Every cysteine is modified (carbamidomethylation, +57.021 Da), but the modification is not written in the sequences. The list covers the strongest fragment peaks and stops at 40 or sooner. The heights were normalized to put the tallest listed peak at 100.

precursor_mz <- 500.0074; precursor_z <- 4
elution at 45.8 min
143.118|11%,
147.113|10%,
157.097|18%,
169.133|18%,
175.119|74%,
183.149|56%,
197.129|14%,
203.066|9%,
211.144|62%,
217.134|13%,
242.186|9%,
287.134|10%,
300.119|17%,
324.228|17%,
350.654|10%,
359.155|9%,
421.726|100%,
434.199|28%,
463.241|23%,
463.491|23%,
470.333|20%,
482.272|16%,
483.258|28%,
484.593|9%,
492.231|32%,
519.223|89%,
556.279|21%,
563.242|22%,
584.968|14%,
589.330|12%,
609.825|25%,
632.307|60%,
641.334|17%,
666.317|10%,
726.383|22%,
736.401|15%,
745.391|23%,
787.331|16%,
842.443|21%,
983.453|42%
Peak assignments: 175.119 (y1); 217.134 (a2); 300.119 (internal PSD); 350.654 (y6 2+); 359.155 (internal SDVG); 434.199 (y4); 463.241 (y18 4+); 463.491 (y18 4+ isotope); 484.593 (y14 3+); 492.231 (y9 2+); 556.279 (y10 2+); 563.242 (y5); 584.968 (y17 3+); 641.334 (y12 2+); 726.383 (y14 2+); 787.331 (y7); 983.453 (y9)
Suggested sequence: FPSDVGLGIKPVSHEGSDR
Match confidence: very strong
Other possibilities: none in contention
Formula: C87H137N25O29
Calculated monoisotopic mass: 1996.0014 Da
Mass error: -0.5 ppm
Share of listed intensity explained: 38%
Cleavages seen: 11 of 18
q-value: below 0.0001
Taxon: Myxococcus xanthus
Neutral mass: 1996.000 Da

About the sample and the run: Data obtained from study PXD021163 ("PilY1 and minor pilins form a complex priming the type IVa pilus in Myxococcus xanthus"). Organism of origin: Myxococcus xanthus DK 1622. Enzyme: trypsin. The peptides were measured on Q Exactive.